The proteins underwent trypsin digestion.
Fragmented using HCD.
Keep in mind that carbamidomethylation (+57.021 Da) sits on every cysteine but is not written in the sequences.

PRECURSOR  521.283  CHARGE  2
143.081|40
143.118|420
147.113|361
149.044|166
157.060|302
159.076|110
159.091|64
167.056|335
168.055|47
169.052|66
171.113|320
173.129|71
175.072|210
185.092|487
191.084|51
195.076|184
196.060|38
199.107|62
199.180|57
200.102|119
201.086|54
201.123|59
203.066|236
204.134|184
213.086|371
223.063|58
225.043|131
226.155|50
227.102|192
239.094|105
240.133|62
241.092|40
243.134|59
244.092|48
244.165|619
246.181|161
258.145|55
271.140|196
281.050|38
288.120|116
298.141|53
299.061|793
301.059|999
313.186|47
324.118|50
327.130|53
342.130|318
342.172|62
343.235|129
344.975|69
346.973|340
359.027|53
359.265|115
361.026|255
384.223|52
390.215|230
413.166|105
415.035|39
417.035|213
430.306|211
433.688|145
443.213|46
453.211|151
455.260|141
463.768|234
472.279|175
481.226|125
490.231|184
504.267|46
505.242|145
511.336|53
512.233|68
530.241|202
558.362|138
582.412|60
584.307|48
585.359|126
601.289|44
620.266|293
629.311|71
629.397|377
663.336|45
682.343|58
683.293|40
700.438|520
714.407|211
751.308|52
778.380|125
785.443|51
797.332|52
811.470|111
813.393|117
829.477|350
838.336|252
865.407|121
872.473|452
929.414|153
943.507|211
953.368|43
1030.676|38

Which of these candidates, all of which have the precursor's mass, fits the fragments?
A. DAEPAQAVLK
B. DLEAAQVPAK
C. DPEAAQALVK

C - DPEAAQALVK.

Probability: 0.99
Interpreted peaks:
700.438 → y7
185.092 → a2
629.397 → y6
213.086 → b2
147.113 → y1
829.477 → y8
342.130 → b3
463.768 → y9 2+
430.306 → y4
271.140 → int AAQ
195.076 → b2-H2O
246.181 → y2
455.260 → y9-NH3 2+
558.362 → y5
778.380 → b8-H2O
359.265 → y3
811.470 → y8-H2O
413.166 → b4
298.141 → int PEA
384.223 → int AQAL
324.118 → b3-H2O
313.186 → int QAL
683.293 → b7